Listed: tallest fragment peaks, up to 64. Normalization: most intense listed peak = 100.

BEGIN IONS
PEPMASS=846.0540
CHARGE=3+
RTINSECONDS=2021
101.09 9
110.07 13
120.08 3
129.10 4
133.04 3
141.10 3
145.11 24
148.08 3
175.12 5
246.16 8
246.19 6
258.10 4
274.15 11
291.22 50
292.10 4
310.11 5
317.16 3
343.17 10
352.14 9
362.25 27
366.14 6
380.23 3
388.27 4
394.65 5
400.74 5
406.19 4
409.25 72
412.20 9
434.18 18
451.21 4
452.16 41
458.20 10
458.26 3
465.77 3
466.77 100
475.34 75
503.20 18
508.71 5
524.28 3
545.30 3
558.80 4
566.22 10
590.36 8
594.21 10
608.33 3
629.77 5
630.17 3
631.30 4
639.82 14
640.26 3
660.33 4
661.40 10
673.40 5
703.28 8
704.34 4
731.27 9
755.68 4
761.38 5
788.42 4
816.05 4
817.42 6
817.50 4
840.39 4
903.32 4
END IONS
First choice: (+144.10)-EC(+57.02)C(+57.02)HGDLLEC(+57.02)ADDRADLAK(+144.10), 99%
PTMs: an iTRAQ 4-plex tag on the N-terminus, carbamidomethylation on C2, carbamidomethylation on C3, carbamidomethylation on C10 and an iTRAQ 4-plex tag on K19 | Chemical formula: C96[13C]6H166N30[15N]2O37S3 | Precursor error: +0.2 ppm | Share of listed intensity explained: 81% | Cleavages seen: 17 of 18 | Precursor neutral mass: 2535.140 Da | Residues the ladder does not order: C10-A11
Interpreted peaks:
imm. H	110.07
imm. C(cam)	133.04
intact tag	145.11
a1	246.16
b1	274.15
y1	291.22
internal HGD	310.11
internal DRA	343.17
y2	362.25
b4^2	366.14
b5^2	394.65
y6-NH3^2	400.74
a2	406.19
y6^2	409.25
b2	434.18
b6^2	452.16
internal ADDR	458.20
y7-NH3^2	458.26
y7^2	466.77
y3	475.34
b7^2	508.71
y8^2	524.28
a3	566.22
y4	590.36
b3	594.21
b9^2	629.77
y10-NH3^2	631.30
y10^2	639.82
y5	661.40
a4	703.28
y11^2	704.34
b4	731.27
y13^2	817.42
y6	817.50
b6	903.32

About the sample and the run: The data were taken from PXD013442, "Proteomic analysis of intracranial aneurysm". The sample was taken from Homo sapiens. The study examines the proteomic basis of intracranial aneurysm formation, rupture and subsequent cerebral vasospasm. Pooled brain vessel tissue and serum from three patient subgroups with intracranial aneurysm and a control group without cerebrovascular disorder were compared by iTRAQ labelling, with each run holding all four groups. Sample details: material: brain vessel tissue; groups in itraq mix: control and three intracranial aneurysm subgroups (pooled). The protease here was trypsin. The peptide ions were fragmented by HCD; the mass spectrometer was LTQ Orbitrap.